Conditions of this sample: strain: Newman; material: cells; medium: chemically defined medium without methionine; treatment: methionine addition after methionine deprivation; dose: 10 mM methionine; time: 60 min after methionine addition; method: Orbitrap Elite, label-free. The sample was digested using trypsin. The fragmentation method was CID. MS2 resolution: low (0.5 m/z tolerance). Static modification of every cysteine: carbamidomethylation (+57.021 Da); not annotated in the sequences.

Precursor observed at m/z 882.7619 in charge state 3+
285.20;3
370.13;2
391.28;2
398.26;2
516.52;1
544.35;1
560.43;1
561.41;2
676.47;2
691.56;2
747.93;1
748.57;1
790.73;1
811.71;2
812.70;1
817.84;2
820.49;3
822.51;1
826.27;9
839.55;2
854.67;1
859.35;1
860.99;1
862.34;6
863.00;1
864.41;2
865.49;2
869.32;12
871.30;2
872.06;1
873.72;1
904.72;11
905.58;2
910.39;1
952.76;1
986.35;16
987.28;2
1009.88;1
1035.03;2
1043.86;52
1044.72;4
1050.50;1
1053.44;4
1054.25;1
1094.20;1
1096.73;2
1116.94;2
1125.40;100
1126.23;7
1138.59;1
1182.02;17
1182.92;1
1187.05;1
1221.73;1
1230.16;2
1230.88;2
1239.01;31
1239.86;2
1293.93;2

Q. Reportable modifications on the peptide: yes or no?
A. Modifications to report: none.

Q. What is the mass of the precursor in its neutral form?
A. 2645.264 Da, from (m/z − 1.00728) × 3.

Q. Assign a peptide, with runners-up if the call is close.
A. AVNLYDYANQLEQALRESEEYK
Certainty: secure

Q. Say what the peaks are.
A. b3 (285.20) | b4 (398.26) | b6 (676.47) | y20^3 (826.27) | y14^2 (869.32) | y15^2 (904.72) | y16^2 (986.35) | y17^2 (1043.86) | y8 (1053.44) | y8+i (1054.25) | y18^2 (1125.40) | y19^2 (1182.02) | y20^2 (1239.01)

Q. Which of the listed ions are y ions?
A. y8, y14, y15, y16, y17, y18, y19 and y20.

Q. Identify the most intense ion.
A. At m/z 1125.40: y18^2, corresponding to the last 18 residues (YDYANQLEQALRESEEYK), charge 2+.